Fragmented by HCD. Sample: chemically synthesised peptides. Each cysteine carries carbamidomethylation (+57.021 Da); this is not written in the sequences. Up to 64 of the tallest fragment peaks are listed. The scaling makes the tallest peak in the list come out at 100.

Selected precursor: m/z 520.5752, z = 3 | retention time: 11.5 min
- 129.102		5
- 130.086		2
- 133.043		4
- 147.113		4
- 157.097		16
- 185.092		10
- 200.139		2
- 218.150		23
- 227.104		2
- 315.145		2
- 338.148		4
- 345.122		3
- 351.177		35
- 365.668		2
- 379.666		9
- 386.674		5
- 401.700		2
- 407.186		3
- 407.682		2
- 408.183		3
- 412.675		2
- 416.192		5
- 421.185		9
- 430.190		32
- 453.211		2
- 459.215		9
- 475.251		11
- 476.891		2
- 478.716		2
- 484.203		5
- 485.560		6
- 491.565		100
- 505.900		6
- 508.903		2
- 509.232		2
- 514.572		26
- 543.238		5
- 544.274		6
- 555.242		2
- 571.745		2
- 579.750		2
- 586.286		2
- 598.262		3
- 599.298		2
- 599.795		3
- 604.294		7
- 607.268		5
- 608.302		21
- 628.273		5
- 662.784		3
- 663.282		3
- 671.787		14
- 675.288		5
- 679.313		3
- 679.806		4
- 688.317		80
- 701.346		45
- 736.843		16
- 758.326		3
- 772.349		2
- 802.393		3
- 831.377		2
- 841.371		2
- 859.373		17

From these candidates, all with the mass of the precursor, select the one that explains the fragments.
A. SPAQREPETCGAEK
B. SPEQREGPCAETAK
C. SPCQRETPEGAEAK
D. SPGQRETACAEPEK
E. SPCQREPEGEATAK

The answer is C. Matched b and y ions stand at 5 for A, 7 for B, 24 for C, 5 for D and 14 for E.

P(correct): 0.99
Identified fragments:
- y(1), 147.11
- y(2), 218.15
- y(5), 475.25
- y(6), 604.29
- y(7), 701.35
- y(7)^2+, 351.18
- y(8), 802.39
- y(8)^2+, 401.70
- y(10)^2+, 544.27
- y(11)^2+, 608.30
- y(12)^2+, 688.32
- y(12)^3+, 459.22
- y(13)^2+, 736.84
- y(13)^3+, 491.57
- b(2), 185.09
- b(3), 345.12
- b(5)^2+, 315.15
- b(6), 758.33
- b(6)^2+, 379.67
- b(7), 859.37
- b(7)^2+, 430.19
- b(8)^2+, 478.72
- b(9)^2+, 543.24
- b(10)^2+, 571.75
- b(11)^2+, 607.27
- b(12)^2+, 671.79
- y(1)-18, 129.10
- y(1)-17, 130.09
- y(2)-18, 200.14
- y(6)-18, 586.29
- y(11)-18^2+, 599.30
- y(12)-18^2+, 679.31
- y(12)-17^2+, 679.81
- b(7)-18^2+, 421.19
- b(11)-18^2+, 598.26
- b(12)-18^2+, 662.78
- a(2), 157.10
- a(7), 831.38
- precursor-18^3+, 514.57
- internal PE, 227.10
- internal PEGAE, 484.20
- internal PEGAEA, 555.24
- immonium C(cam), 133.04
- y(11)-18^2+ 13C, 599.80
- b(12)-18^2+ 13C, 663.28